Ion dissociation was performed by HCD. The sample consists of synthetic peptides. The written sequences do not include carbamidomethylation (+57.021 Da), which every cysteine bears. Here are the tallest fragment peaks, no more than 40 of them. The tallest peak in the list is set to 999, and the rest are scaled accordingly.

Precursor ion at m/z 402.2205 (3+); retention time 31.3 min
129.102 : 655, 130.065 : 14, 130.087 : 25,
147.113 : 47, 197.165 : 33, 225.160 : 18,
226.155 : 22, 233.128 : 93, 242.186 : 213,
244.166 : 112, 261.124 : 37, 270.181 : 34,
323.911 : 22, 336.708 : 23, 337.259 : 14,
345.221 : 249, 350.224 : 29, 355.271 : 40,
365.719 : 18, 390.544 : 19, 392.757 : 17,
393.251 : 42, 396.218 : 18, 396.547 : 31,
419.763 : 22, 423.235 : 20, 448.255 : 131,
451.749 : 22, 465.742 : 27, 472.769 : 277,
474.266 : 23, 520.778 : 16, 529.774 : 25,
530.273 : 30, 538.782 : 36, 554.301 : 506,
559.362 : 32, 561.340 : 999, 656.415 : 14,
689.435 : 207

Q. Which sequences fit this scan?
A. PYVDRLWQK (very high, 99%)

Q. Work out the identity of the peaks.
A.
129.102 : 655 [y1-H2O], 130.065 : 14 [n/a], 130.087 : 25 [y1-NH3],
147.113 : 47 [y1], 197.165 : 33 [n/a], 225.160 : 18 [n/a],
226.155 : 22 [n/a], 233.128 : 93 [a2], 242.186 : 213 [n/a],
244.166 : 112 [n/a], 261.124 : 37 [b2], 270.181 : 34 [n/a],
323.911 : 22 [n/a], 336.708 : 23 [n/a], 337.259 : 14 [n/a],
345.221 : 249 [n/a], 350.224 : 29 [n/a], 355.271 : 40 [n/a],
365.719 : 18 [y5(2+)], 390.544 : 19 [n/a], 392.757 : 17 [n/a],
393.251 : 42 [n/a], 396.218 : 18 [p-H2O(3+)], 396.547 : 31 [p-NH3(3+)],
419.763 : 22 [n/a], 423.235 : 20 [y6(2+)], 448.255 : 131 [n/a],
451.749 : 22 [n/a], 465.742 : 27 [b7(2+)], 472.769 : 277 [y7(2+)],
474.266 : 23 [n/a], 520.778 : 16 [n/a], 529.774 : 25 [b8(2+)],
530.273 : 30 [b8(2+) iso1], 538.782 : 36 [n/a], 554.301 : 506 [y8(2+)],
559.362 : 32 [n/a], 561.340 : 999 [n/a], 656.415 : 14 [n/a],
689.435 : 207 [n/a]

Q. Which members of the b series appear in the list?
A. b2, b7 and b8.

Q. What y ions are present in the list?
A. y1, y5, y6, y7 and y8.

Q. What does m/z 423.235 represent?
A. At m/z 423.235: y6(2+), corresponding to the last 6 residues (DRLWQK), charge 2+.